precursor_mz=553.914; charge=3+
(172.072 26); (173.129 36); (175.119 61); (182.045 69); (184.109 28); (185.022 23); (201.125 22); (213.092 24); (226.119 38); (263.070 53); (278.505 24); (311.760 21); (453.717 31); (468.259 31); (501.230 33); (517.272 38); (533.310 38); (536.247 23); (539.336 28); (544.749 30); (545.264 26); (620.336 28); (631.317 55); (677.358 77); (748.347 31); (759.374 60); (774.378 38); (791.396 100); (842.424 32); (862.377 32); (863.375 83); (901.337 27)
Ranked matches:
#1 DM(ox)YNDTLNGSTEKR - high
Mods: oxidation on M2; Cleavages seen: 5 of 13; Source protein: KH domain-containing RNA-binding protein QKI (Qki, Q9QYS9); Organism: Mus musculus; Neutral mass: 1658.720 Da
Peak annotations: 175.119: y1, 620.336: y5, 677.358: y6, 791.396: y7, 263.070: b2, 774.378: y7-NH3

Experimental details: The material is from Mus musculus. Digest: trypsin. The instrument in this experiment was Orbitrap Exploris 480; ions were fragmented by HCD.